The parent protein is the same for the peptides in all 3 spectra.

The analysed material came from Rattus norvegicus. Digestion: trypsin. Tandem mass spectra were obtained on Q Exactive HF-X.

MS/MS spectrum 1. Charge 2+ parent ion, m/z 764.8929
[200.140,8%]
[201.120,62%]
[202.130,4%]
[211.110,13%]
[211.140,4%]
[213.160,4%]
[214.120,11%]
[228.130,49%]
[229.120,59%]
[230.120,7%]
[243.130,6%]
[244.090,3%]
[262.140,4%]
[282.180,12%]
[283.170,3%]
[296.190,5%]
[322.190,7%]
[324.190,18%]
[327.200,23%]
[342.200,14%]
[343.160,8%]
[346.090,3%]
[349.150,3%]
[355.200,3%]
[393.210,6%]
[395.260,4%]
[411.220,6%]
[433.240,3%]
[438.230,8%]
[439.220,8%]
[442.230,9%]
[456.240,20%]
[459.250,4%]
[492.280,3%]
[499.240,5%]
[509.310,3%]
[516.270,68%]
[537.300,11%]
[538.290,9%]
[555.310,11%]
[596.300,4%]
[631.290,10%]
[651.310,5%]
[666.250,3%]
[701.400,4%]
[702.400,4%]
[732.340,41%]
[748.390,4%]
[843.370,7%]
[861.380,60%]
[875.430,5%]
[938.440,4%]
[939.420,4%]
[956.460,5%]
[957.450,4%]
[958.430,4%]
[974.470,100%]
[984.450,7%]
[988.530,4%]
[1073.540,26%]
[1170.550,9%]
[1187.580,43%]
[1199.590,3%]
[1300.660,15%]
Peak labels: 322.190 -> y2 +FR, 459.250 -> y3 +H, 516.270 -> y4 +G, 631.290 -> y5 +D, 732.340 -> y6 +T, 861.380 -> y7 +E, 974.470 -> y8 +L, 1073.540 -> y9 +V, 1187.580 -> y10 +N, 1300.660 -> y11 +I, 229.120 -> b2 +EV, 342.200 -> b3 +I, 456.240 -> b4 +N, 555.310 -> b5 +V, 499.240 -> y4-NH3, 843.370 -> y7-H2O, 956.460 -> y8-H2O, 957.450 -> y8-NH3, 1170.550 -> y10-NH3, 211.110 -> b2-H2O, 324.190 -> b3-H2O, 438.230 -> b4-H2O, 439.220 -> b4-NH3, 537.300 -> b5-H2O, 538.290 -> b5-NH3, 201.120 -> a2, 213.160 -> int VI, 214.120 -> int NV, 327.200 -> int VIN
Candidate peptides:
1. EVINVLETDGHFR [high]

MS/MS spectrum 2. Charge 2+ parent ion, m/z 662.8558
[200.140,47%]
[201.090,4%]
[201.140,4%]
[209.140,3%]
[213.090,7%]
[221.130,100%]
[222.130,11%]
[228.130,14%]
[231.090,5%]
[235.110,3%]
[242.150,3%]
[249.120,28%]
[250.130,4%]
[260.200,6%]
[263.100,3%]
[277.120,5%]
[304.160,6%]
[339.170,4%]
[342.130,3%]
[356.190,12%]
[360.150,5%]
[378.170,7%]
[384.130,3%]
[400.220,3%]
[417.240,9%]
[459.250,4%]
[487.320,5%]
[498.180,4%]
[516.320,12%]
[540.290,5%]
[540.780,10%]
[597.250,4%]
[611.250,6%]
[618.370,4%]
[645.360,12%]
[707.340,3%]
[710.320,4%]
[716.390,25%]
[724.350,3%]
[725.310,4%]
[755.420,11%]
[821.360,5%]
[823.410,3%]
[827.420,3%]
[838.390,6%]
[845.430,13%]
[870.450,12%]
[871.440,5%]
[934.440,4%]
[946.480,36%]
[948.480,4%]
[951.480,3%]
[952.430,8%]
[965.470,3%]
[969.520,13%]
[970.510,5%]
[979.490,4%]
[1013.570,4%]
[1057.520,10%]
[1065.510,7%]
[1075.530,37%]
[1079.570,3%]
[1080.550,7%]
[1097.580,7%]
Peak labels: 260.200 -> y2 +LK, 487.320 -> y4 +NL, 618.370 -> y5 +M, 755.420 -> y6 +H, 870.450 -> y7 +D, 969.520 -> y8 +V, 1097.580 -> y9 +Q, 228.130 -> b2 +NL, 356.190 -> b3 +Q, 707.340 -> b6 +VDH, 838.390 -> b7 +M, 952.430 -> b8 +N, 1065.510 -> b9 +L, 1079.570 -> y9-H2O, 1080.550 -> y9-NH3, 540.290 -> y9-H2O++, 540.780 -> y9-NH3++, 339.170 -> b3-NH3, 821.360 -> b7-NH3, 200.140 -> a2, 498.180 -> int DHMN
Candidate peptides:
1. NLQVDHMNLLK [high]

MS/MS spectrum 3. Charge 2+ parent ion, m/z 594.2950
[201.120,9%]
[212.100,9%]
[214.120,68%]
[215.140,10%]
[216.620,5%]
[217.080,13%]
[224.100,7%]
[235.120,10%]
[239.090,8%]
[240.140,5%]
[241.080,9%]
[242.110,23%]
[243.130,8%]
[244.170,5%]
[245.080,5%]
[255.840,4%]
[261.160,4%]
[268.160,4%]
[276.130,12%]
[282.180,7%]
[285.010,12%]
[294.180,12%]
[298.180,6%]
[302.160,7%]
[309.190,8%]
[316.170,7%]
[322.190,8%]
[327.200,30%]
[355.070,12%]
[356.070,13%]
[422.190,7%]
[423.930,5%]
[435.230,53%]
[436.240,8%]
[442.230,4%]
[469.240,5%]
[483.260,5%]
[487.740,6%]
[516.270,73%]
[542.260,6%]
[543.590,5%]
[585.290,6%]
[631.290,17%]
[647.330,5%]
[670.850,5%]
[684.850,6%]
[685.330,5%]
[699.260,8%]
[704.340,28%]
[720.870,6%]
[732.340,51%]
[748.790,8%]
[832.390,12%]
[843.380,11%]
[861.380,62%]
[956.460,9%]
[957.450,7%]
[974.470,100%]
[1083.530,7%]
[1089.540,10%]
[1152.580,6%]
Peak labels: 322.190 -> y2 +FR, 516.270 -> y4 +GH, 631.290 -> y5 +D, 732.340 -> y6 +T, 861.380 -> y7 +E, 974.470 -> y8 +L, 487.740 -> y8++, 214.120 -> b2 +NV, 327.200 -> b3 +L, 843.380 -> y7-H2O, 422.190 -> y7-H2O++, 956.460 -> y8-H2O, 957.450 -> y8-NH3, 309.190 -> b3-H2O, 585.290 -> parent-H2O++, 217.080 -> int TD
Candidate peptides:
1. NVLETDGHFR [high]

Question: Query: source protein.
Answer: Nucleobindin-1 (Nucb1, Q63083).

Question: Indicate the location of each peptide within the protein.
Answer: EVINVLETDGHFR (56-68), NVLETDGHFR (59-68), NLQVDHMNLLK (125-135).

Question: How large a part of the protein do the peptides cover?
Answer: 24 of 459 amino acid residues (5%).